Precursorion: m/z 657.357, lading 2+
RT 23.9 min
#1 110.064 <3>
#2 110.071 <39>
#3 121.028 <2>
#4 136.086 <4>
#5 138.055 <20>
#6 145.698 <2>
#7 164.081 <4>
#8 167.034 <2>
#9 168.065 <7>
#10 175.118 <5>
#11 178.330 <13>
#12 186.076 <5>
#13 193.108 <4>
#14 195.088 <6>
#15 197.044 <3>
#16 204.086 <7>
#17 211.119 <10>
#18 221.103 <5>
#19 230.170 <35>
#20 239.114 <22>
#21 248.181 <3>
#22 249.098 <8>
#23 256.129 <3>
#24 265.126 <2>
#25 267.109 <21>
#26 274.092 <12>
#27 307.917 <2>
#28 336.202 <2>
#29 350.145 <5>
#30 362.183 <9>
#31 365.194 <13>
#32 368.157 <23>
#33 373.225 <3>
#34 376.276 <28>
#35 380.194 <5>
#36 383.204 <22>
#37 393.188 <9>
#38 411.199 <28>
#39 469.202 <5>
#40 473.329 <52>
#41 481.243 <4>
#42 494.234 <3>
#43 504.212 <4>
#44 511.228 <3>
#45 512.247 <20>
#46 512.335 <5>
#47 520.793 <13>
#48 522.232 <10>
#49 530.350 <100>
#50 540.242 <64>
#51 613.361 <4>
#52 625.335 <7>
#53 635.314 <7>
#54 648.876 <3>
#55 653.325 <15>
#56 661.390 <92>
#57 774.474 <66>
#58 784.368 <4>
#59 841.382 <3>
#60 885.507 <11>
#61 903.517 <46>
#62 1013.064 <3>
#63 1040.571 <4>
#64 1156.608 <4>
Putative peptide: ATTHEIMGPK(+229.16) (99%)
Mods: a TMT 6/10/11-plex tag on K10; Explained intensity: 84%; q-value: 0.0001; Residues the ladder does not order: A1-T3
Ions assigned:
y3 530.350
y4 661.390
y5 774.474
b5 540.242
y2 473.329
y6 903.517
immonium H 110.071
tag ion 230.170
b4 411.199
y1 376.276
internal THE 368.157
internal TH 239.114
a4 383.204
internal HE 267.109
a5 512.247
b6 653.325
y7++ 520.793
y6-H2O 885.507
b5-H2O 522.232
internal TH-CO 211.119
b4-H2O 393.188
internal HEI-H2O 362.183
internal HE-H2O 249.098
a6 625.335
b6-H2O 635.314
internal HEI 380.194
internal TTHE 469.202
internal THE-H2O 350.145
internal TH-H2O 221.103
y7 1040.571
internal THEI 481.243
b7 784.368
b8 841.382
b3-H2O 256.129

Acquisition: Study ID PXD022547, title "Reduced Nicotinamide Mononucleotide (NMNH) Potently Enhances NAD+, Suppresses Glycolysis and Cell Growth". Sample organism: Homo sapiens. Sample details: material: cultured cells. The proteins were cleaved with trypsin. The fragmentation method was HCD, and the measurements were made on Orbitrap Fusion Lumos.